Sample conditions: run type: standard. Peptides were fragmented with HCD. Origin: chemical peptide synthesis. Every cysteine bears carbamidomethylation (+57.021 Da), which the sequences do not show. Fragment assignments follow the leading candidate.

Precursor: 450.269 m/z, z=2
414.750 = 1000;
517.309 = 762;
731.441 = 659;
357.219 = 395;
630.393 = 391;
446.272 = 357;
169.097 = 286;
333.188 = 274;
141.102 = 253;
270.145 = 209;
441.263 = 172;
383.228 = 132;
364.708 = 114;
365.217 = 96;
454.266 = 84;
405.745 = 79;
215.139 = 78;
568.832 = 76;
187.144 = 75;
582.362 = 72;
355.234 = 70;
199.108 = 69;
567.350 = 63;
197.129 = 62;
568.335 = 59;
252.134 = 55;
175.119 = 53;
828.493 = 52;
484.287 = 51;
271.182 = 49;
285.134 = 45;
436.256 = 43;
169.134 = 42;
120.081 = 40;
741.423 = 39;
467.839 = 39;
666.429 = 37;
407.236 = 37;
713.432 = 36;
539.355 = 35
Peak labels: 175.119 y1 +R, 333.188 y3 +GT, 446.272 y4 +L, 517.309 y5 +A, 630.393 y6 +L, 731.441 y7 +T, 828.493 y8 +P, 414.750 y8 2+, 169.097 b2 +AP, 270.145 b3 +T, 383.228 b4 +L, 454.266 b5 +A, 567.350 b6 +L, 713.432 y7-H2O, 357.219 y7-H2O 2+, 405.745 y8-H2O 2+, 252.134 b3-H2O, 365.217 b4-H2O, 436.256 b5-H2O, 141.102 a2, 355.234 a4, 539.355 a6, 441.263 precursor-H2O 2+, 187.144 int. TL-CO, 197.129 int. TL-H2O, 199.108 int. PT, 215.139 int. TL
Hits: {"APTLALGTR": 0.99}
Modifications: none; Elemental formula: C39H70N12O12; Calculated mass: 898.5236 Da; Share of listed intensity explained: 89%; Neutral mass: 898.523 Da